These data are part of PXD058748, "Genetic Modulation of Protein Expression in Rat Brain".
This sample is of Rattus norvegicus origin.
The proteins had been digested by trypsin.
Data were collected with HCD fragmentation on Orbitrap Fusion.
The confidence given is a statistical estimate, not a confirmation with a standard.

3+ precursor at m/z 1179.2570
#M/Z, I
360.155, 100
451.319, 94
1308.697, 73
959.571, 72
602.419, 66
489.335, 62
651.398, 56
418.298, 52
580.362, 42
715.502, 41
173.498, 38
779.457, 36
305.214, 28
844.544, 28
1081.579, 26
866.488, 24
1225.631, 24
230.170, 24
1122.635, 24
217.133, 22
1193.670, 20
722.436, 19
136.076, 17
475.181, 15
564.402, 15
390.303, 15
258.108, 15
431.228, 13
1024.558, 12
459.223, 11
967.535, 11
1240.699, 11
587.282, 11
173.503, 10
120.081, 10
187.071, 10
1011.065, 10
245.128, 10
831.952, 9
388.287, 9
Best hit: (+304.21)-LAILEDYADPFDVQETGEGSGGTSGAAEK(+304.21)
How sure: 99%
PTMs: a TMTpro tag on the N-terminus and a TMTpro tag on K29
Molecular formula: C141[13C]14H241N33[15N]4O56
Monoisotopic mass: 3534.7499 Da
Precursor mass error: -0.2 ppm
Matched intensity: 88%
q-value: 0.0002
Precursor neutral mass: 3534.749 Da
Residues the ladder does not order: P10-E18, G19-S20
Fragment matches:
451.319,y1
580.362,y2
651.398,y3
722.436,y4
779.457,y5
866.488,y6
967.535,y7
1024.558,y8
1081.579,y9
1225.631,y11
418.298,b1
489.335,b2
602.419,b3
715.502,b4
844.544,b5
959.571,b6
1122.635,b7
1193.670,b8
1308.697,b9
390.303,a1
187.071,int AD
217.133,int PF-CO
245.128,int PF
258.108,int QE
360.155,int DPF
459.223,int PFDV
475.181,int DPFD
587.282,int PFDVQ
120.081,imm(F)
136.076,imm(Y)
305.214,cleaved tag